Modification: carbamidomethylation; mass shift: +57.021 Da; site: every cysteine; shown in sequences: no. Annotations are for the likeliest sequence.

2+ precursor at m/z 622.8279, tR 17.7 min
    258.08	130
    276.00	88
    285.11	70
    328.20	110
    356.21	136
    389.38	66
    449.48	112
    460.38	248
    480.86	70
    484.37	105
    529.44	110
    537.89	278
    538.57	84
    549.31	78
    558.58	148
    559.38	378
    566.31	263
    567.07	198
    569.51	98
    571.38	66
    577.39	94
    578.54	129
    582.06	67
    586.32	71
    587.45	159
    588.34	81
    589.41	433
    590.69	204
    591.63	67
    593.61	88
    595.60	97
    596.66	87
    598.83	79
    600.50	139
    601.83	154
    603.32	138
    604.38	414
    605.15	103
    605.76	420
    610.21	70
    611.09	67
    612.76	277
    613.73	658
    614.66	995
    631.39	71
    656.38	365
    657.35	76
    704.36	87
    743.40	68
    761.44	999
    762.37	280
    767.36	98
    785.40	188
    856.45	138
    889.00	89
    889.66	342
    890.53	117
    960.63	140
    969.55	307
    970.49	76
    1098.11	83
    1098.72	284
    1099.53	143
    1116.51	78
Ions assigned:
389.38,y3
460.38,y4
589.41,y5
704.36,y6
761.44,y7
889.66,y8
960.63,y9
480.86,y9^2
537.89,y10^2
566.31,y11^2
285.11,b3
356.21,b4
484.37,b5
656.38,b7
785.40,b8
856.45,b9
969.55,b10
1098.72,b11
571.38,y5-H2O
743.40,y7-H2O
767.36,b8-H2O
328.20,a4
613.73,parent-H2O^2
657.35,b7 iso1
762.37,y7 iso1
890.53,y8 iso1
970.49,b10 iso1
1099.53,b11 iso1
Putative peptide: IGNAKGDEALEK
Confidence: very high, 99%
PTMs: none
Molecular formula: C52H89N15O20
Calculated monoisotopic mass: 1243.6408 Da
Precursor mass error: +0.3 ppm
Share of listed intensity explained: 52%
Cleavages seen: 11 of 11
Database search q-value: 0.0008
Source protein: Phosphoserine aminotransferase (Psat1, Q99K85)
Position in protein: 307-318
Organism: Mus musculus
Precursor neutral mass: 1243.641 Da

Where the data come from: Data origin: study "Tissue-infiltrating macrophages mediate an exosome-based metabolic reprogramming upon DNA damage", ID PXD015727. The sample analysed here came from Mus musculus. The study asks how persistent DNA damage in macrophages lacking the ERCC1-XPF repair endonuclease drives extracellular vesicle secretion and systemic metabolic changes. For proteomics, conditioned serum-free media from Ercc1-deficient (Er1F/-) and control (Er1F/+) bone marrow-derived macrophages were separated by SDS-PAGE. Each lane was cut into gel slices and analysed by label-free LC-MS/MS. The sample: run type: fraction series; material: bone marrow-derived macrophage conditioned medium; medium: serum-free medium; time: 24 hours culture; extract: SDS-PAGE gel slices, in-gel trypsin digest. Proteolysis was carried out with trypsin. Spectra from LTQ Orbitrap. Fragment m/z values are accurate only to about 0.5.